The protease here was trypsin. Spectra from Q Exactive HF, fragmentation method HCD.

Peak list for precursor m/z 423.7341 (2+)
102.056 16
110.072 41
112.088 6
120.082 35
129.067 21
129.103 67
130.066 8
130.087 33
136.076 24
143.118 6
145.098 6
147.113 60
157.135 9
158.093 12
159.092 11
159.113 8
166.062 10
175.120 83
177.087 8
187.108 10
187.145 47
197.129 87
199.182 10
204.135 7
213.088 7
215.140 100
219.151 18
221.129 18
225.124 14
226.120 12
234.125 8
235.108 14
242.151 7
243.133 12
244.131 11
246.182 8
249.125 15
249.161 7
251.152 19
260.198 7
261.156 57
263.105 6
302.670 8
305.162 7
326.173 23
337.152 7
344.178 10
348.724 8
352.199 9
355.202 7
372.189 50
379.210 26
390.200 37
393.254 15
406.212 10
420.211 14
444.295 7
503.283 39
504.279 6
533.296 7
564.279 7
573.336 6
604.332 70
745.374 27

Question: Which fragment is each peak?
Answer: {"147.11": "y1+", "261.16": "y2+", "390.20": "y3+", "503.28": "y4+", "604.33": "y5+", "302.67": "y5++", "243.13": "b2+", "129.10": "y1-H2O+", "130.09": "y1-NH3+", "244.13": "y2-NH3+", "372.19": "y3-H2O+", "225.12": "b2-H2O+", "326.17": "b3-H2O+", "102.06": "a1+", "215.14": "a2+"}

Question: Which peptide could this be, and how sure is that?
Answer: EITLENK
Confidence in the match: 0.95
Close rivals: none

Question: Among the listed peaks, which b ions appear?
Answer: b2.

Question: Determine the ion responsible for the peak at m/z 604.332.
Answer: The annotation at m/z 604.332 is y5+, which stands for the last 5 residues (TLENK), charge 1+.

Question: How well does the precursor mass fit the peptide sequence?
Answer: Calculated m/z: 423.7320; error: +5.0 ppm.